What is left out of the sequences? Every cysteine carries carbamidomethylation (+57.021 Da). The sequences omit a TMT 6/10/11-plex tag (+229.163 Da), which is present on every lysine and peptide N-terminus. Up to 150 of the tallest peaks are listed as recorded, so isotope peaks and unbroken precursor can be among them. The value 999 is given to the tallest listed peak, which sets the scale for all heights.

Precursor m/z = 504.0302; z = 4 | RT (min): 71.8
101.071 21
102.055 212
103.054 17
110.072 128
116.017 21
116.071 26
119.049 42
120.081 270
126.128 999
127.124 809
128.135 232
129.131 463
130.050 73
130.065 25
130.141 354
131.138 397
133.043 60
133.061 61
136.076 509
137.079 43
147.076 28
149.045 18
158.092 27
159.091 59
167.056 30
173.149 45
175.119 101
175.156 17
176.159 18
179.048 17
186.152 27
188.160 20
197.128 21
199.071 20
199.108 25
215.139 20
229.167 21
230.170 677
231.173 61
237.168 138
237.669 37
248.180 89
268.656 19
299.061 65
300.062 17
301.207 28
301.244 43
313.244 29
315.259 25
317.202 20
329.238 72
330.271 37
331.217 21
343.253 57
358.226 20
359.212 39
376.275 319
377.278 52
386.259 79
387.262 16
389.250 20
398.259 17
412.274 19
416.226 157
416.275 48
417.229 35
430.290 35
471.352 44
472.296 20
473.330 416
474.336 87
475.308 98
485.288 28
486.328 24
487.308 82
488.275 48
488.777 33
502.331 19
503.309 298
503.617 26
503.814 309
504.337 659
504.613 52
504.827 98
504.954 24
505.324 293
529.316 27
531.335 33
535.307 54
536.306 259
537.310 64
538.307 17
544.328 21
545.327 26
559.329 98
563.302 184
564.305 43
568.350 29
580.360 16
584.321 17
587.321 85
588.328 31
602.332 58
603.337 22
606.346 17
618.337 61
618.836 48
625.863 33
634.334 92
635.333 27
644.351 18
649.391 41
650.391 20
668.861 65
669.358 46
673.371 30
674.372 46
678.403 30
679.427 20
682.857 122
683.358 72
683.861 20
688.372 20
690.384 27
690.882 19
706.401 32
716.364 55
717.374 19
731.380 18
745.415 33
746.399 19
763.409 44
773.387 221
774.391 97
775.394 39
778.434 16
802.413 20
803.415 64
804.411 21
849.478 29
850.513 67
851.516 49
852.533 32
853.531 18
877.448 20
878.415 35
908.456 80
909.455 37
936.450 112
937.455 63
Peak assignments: 376.28 -> y1 +K; 536.31 -> y2 +C; 268.66 -> y2++; 649.39 -> y3 +I; 778.43 -> y4 +E; 568.35 -> y5++ +K; 625.86 -> y6++ +D; 690.38 -> y7++ +E; 301.21 -> b1 +A; 563.30 -> b3 +DF; 634.33 -> b4 +A; 878.42 -> b6 +ED; 618.34 -> b7++ +K; 682.86 -> b8++ +E; 535.31 -> a3; 606.35 -> a4; 584.32 -> internal EDK-H2O; 602.33 -> internal EDK; 673.37 -> internal AEDK; 731.38 -> internal EDKE; 102.06 -> imm. E; 120.08 -> imm. F; 133.04 -> imm. C(cam); 230.17 -> cleaved tag; 126.13 -> reporter ion; 127.12 -> reporter ion; 128.14 -> reporter ion; 129.13 -> reporter ion; 130.14 -> reporter ion; 131.14 -> reporter ion; 231.17 -> cleaved tag 13C; 377.28 -> y1 13C; 537.31 -> y2 13C; 564.31 -> b3 13C; 603.34 -> internal EDK 13C; 618.84 -> b7++ 13C; 635.33 -> b4 13C; 650.39 -> y3 13C; 683.36 -> b8++ 13C; 683.86 -> b8++ 13C2; 690.88 -> y7++ 13C
Peptide call: ADFAEDKEICK, probability 0.99
Calculated monoisotopic mass: 2012.0857 Da | Matched intensity: 48% | Bond coverage: 9 of 10 | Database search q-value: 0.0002 | Measured neutral mass: 2012.092 Da | Peptide ends: one end was not made by the enzyme | Residues whose order the peaks leave open: D2-F3

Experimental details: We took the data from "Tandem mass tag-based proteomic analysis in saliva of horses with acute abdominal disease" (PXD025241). Sample species: Equus caballus. Conditions of this sample: material: saliva; mixed conditions: acute abdominal disease and healthy horses with pooled internal standard. enzyme=trypsin. Run on Q Exactive Plus.